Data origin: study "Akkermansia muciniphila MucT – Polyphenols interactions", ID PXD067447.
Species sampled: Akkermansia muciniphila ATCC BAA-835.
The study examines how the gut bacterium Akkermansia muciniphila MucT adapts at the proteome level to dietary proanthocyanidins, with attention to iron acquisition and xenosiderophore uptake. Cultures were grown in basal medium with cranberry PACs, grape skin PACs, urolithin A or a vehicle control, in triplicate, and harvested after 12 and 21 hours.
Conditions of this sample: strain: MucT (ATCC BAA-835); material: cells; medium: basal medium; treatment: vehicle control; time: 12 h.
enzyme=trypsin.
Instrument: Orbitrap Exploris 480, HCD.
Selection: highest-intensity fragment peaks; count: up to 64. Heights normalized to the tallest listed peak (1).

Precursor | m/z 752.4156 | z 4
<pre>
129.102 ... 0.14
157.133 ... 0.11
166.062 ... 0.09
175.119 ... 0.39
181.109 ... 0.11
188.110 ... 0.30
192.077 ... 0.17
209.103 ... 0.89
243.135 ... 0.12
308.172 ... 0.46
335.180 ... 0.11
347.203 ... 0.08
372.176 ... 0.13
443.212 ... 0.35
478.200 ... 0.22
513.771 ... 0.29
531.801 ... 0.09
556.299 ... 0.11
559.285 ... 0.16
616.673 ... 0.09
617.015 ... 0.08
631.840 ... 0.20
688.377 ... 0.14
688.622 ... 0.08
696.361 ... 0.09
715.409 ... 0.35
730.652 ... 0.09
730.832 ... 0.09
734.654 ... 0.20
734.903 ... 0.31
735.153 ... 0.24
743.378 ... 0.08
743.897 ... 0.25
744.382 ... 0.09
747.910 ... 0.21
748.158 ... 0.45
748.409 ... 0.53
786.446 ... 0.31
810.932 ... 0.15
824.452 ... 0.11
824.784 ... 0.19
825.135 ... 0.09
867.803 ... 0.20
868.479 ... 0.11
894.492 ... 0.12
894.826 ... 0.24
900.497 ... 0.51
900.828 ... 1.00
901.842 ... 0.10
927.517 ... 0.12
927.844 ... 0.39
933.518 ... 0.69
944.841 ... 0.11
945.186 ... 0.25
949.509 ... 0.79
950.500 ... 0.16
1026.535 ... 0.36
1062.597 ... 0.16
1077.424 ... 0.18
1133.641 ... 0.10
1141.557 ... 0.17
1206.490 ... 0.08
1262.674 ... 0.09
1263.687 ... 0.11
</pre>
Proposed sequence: AHVVEARPGLEVKPGDRVHLSIDAERR, 60% / none of these, 40%
Peak annotations:
175.119 → y1
810.932 → y14 2+
616.673 → y16 3+
824.452 → y22 3+
900.497 → y24 3+
933.518 → y25 3+
734.654 → y26 4+
209.103 → b2
308.172 → b3
944.841 → b26 3+
181.109 → a2
747.910 → parent-H2O 4+
748.158 → parent-NH3 4+
734.903 → y26 4+ isotope
735.153 → y26 4+ 2nd isotope
748.409 → parent-NH3 4+ isotope
824.784 → y22 3+ isotope
900.828 → y24 3+ isotope